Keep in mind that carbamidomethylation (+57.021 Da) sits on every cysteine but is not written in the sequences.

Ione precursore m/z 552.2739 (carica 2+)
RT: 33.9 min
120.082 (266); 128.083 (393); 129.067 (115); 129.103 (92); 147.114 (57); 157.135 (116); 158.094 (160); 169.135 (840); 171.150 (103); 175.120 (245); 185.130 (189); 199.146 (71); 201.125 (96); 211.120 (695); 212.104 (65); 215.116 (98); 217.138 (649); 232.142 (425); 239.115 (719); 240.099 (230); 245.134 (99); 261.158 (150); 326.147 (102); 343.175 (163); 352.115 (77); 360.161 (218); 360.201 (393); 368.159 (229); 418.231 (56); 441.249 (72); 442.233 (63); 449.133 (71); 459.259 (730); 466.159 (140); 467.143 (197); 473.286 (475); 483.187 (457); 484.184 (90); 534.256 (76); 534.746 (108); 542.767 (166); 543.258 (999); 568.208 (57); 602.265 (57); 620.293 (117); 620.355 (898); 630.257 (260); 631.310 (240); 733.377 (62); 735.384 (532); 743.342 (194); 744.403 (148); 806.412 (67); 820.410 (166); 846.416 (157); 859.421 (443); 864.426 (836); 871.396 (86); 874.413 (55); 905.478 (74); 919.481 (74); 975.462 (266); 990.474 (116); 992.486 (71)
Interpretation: LMDLGDPTNK
P(correct): 99%
Molecular formula: C46H78N12O17S
Calculated mass: 1102.5329 Da
Precursor mass error: +0.4 ppm
Intensity explained: 18%
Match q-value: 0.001
Protein's organism: Trichoplusia ni
Order not shown by the fragments: L1-M2, G5-D6, P7-T8
Fragment annotation: 147.114 -> y1, 261.158 -> y2, 459.259 -> y4, 631.310 -> y6, 859.421 -> y8, 245.134 -> b2, 360.161 -> b3, 129.103 -> y1-H2O, 441.249 -> y4-H2O, 442.233 -> y4-NH3, 217.138 -> a2

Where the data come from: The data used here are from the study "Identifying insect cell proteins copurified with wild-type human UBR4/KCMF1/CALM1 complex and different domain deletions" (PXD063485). Species: Trichoplusia ni. The sample: strain: High Five cells; material: purified recombinant human UBR4/KCMF1/CALM1 complex with copurified insect proteins; extract: HisTrap affinity and size-exclusion purification. Proteins were subjected to digestion with trypsin. The spectra come from Orbitrap Exploris 480, and fragmentation was by HCD.